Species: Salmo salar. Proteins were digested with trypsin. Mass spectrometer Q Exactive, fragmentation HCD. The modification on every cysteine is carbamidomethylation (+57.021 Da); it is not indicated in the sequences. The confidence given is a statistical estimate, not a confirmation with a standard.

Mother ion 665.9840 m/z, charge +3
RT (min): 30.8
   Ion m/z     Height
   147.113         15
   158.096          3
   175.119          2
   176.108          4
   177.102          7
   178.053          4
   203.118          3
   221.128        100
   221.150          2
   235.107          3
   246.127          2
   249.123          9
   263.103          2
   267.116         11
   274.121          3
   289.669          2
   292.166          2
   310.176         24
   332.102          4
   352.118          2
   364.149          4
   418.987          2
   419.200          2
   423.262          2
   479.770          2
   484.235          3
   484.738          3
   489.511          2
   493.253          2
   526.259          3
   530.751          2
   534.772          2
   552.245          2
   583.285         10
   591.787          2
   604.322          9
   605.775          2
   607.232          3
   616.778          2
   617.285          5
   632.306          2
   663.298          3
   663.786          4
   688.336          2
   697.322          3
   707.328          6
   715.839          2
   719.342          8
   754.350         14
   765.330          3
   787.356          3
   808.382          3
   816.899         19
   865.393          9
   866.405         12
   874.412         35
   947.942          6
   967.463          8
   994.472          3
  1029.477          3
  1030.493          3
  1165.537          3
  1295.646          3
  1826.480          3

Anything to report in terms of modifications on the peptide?
No, none.

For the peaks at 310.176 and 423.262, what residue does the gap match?
Delta = 113.086; match: leucine or isoleucine (L/I) (residue mass 113.084).

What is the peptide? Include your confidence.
{"TFDGKRFDFQGNCIYK": "99%"}

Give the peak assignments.
147.113 → y1
310.176 → y2
423.262 → y3
583.285 → y4
697.322 → y5
754.350 → y6
1029.477 → y8
816.899 → y13(2+)
874.412 → y14(2+)
947.942 → y15(2+)
249.123 → b2
364.149 → b3
967.463 → b8
484.235 → b8(2+)
707.328 → b12(2+)
787.356 → b13(2+)
292.166 → y2-H2O
865.393 → y7-NH3
715.839 → y11-NH3(2+)
808.382 → y13-NH3(2+)
688.336 → b6-NH3
221.128 → a2
235.107 → int(FD-CO)
246.127 → int(CI-CO)
263.103 → int(FD)
274.121 → int(CI)
332.102 → int(GNC)
419.200 → int(RFD)
484.738 → b8(2+) 13C

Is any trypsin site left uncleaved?
Count: 2. Location: after K5 and R6.